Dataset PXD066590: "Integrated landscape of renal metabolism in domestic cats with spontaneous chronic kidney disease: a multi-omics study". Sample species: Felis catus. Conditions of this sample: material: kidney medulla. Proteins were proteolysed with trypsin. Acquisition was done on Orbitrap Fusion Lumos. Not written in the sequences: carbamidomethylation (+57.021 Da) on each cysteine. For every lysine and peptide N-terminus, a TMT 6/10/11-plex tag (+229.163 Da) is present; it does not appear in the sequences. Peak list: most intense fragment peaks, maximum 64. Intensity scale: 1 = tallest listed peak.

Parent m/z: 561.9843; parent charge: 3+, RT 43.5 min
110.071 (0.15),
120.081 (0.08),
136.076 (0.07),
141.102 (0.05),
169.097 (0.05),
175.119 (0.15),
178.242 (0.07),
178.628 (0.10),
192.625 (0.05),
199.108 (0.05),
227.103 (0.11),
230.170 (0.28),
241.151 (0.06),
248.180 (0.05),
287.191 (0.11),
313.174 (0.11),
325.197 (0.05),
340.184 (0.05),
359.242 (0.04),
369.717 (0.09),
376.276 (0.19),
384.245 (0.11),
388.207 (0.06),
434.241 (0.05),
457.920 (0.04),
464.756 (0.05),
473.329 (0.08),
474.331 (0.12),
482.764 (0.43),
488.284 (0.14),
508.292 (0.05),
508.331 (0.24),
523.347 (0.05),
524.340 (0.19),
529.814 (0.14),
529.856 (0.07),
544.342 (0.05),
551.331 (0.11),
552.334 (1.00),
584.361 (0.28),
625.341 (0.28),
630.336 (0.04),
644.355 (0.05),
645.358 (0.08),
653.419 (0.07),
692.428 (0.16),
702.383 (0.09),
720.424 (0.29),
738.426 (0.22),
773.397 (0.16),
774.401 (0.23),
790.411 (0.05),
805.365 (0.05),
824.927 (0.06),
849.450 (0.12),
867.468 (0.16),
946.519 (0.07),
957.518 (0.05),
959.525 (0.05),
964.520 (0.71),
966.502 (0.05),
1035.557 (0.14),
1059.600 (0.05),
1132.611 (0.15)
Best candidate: GPPAPAPELHELAR - 0.99
Modified residues: only the fixed ones; Elemental formula: C73[13C]4H123N20[15N]O21; Monoisotopic mass: 1682.9307 Da; Mass error: +0.2 ppm; Explained intensity: 64%; Backbone bonds with an ion: 11 of 13; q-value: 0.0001; Species: Felis catus; Residues whose order the peaks leave open: P3-A4, L12-A13
Ion assignments:
  110.071 imm H
  141.102 int PA-CO
  169.097 int PA
  175.119 y1
  199.108 int PE-CO
  227.103 int PE
  230.170 tag ion
  287.191 b1
  313.174 y5(2+)
  340.184 int PEL
  359.242 y3
  369.717 y6(2+)
  384.245 b2
  434.241 y7(2+)
  482.764 y8(2+)
  488.284 y4
  524.340 a4
  552.334 b4
  625.341 y5
  692.428 a6
  720.424 b6
  738.426 y6
  849.450 y7-H2O
  867.468 y7
  946.519 b8
  964.520 y8
  1035.557 y9
  1059.600 b9
  1132.611 y10